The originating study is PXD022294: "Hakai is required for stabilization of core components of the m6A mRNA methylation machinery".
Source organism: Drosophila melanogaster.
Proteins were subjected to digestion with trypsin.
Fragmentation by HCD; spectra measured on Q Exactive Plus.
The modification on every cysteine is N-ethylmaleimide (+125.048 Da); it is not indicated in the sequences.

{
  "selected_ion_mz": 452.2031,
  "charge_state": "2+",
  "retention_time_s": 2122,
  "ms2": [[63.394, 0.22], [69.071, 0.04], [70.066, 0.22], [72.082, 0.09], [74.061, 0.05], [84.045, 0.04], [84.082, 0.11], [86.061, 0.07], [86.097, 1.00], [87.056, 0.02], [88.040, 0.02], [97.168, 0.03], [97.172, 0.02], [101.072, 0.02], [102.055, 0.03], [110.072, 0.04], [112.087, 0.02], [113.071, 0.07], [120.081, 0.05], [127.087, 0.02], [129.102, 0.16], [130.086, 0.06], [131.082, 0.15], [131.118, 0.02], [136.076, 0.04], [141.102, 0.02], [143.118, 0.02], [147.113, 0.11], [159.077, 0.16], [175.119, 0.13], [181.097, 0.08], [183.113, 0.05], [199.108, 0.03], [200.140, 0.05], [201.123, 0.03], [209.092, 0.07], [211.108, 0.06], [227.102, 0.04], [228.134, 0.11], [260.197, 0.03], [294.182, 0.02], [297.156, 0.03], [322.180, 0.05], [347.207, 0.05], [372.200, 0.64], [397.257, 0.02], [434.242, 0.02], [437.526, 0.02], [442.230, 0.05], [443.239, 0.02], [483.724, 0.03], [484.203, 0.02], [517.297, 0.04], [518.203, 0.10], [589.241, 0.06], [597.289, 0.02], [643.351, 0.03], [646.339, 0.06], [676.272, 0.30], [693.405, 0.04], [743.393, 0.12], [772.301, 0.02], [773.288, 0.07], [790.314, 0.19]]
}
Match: INSACDR, 99%
PTMs: only the fixed ones
Intensity explained: 39%
Bonds covered: 5 of 6
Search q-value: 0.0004
Protein: Leucine-rich PPR motif-containing protein, mitochondrial (bsf, Q9VJ86)
Organism: Drosophila melanogaster
Precursor neutral mass: 902.392 Da
Residues the ladder does not order: C5-D6
Annotated peaks:
mz,ion
175.119,y1
518.203,y3
589.241,y4
676.272,y5
790.314,y6
228.134,b2
772.301,y6-H2O
773.288,y6-NH3
211.108,b2-NH3
297.156,b3-H2O
200.140,a2
86.097,immonium L/I
87.056,immonium N
88.040,immonium D
112.087,immonium R-NH3